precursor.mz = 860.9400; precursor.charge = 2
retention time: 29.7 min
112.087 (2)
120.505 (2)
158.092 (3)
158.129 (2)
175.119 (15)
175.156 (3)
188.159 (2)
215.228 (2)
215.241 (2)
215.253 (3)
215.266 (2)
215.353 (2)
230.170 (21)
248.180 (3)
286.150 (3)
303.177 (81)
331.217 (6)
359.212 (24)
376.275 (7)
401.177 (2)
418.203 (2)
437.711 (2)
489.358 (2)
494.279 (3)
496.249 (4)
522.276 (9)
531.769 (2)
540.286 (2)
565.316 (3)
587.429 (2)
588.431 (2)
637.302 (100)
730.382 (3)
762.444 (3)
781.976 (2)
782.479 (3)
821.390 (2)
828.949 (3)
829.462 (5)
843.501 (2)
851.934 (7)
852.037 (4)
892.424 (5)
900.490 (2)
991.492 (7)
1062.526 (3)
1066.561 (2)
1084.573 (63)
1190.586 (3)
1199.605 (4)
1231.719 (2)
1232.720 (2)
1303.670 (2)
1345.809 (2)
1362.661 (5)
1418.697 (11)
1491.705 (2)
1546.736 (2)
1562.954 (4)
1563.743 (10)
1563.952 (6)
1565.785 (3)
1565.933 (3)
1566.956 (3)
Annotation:
m/z 175.119: y1 +R
m/z 303.177: y3 +GA
m/z 418.203: y4 +D
m/z 730.382: y7 +AQI
m/z 900.490: y9 +AV
m/z 1084.573: y11 +PS
m/z 1199.605: y12 +D
m/z 1362.661: y13 +Y
m/z 359.212: b1 +(+229.16)-E
m/z 522.276: b2 +Y
m/z 637.302: b3 +D
m/z 821.390: b5 +PS
m/z 892.424: b6 +A
m/z 991.492: b7 +V
m/z 1062.526: b8 +A
m/z 1190.586: b9 +Q
m/z 1303.670: b10 +I
m/z 1418.697: b11 +D
m/z 158.092: y1-NH3
m/z 286.150: y3-NH3
m/z 401.177: y4-NH3
m/z 1066.561: y11-H2O
m/z 331.217: a1
m/z 494.279: a2
m/z 851.934: parent-H2O++
m/z 112.087: Imm-R-NH3
m/z 230.170: intact tag
Call: (+229.16)-EYDPSAVAQIDGAR
Confidence in the match: confident, 99%
Also possible: none found
Mods: a TMT 6/10/11-plex tag on the N-terminus; Mass error: +1.4 ppm; Explained intensity: 78%; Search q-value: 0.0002; Neutral mass: 1719.865 Da; Order taken from the database: P4-S5, G12-A13

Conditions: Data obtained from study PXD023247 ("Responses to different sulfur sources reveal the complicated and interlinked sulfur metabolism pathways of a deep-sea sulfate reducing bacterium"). The sample is from Oceanidesulfovibrio marinus. Sample conditions: run type: fraction series; strain: CS1; material: cells. Cleaved with trypsin. Note that the data were acquired on Q Exactive Plus with HCD fragmentation.